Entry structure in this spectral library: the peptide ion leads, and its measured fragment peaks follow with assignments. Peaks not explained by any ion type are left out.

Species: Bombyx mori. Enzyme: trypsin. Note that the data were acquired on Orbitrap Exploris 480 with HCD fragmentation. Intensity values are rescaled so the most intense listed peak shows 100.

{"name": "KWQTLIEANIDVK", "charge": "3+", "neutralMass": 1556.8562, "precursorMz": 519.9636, "mz": [159.093, 246.183, 361.211, 414.201, 428.218, 443.244, 474.301, 526.286, 544.293, 588.338, 629.377, 639.367, 657.379, 659.377, 770.416, 788.421, 901.511], "RelativeIntensity": [77, 64, 48, 15, 18, 19, 24, 39, 83, 42, 17, 46, 100, 65, 32, 95, 28], "assignment": ["immonium W", "y2", "y3", "int. ANID", "int. IEAN", "b3", "y4", "b4-H2O", "b4", "y5", "a5", "b5-H2O", "b5", "y6", "y7-H2O", "y7", "y8"]}
Estimated confidence: 0.99

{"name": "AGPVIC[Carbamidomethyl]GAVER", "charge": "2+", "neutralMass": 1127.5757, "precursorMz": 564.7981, "mz": [129.067, 175.120, 226.120, 254.152, 289.098, 297.194, 325.189, 500.769, 531.293, 674.294, 691.324, 804.409, 903.480, 1000.528], "RelativeIntensity": [5, 23, 25, 11, 5, 29, 15, 10, 30, 5, 94, 100, 24, 4], "assignment": ["b2", "y1", "b3", "int. GPV", "int. C[Carbamidomethyl]GA", "a4", "b4", "y9++", "y5", "y6-NH3", "y6", "y7", "y8", "y9"]}
Estimated confidence: 0.99

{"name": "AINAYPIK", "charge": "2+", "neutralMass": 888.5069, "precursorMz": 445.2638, "mz": [129.103, 130.087, 136.077, 147.114, 157.135, 185.130, 260.199, 299.175, 349.153, 357.252, 374.213, 520.318, 591.354, 688.374, 705.398], "RelativeIntensity": [22, 12, 38, 32, 100, 18, 5, 4, 11, 61, 29, 10, 6, 6, 30], "assignment": ["y1-H2O", "y1-NH3", "immonium Y", "y1", "a2", "b2", "y2", "b3", "int. NAY", "y3", "int. YPI", "y4", "y5", "y6-NH3", "y6"]}
Estimated confidence: 0.99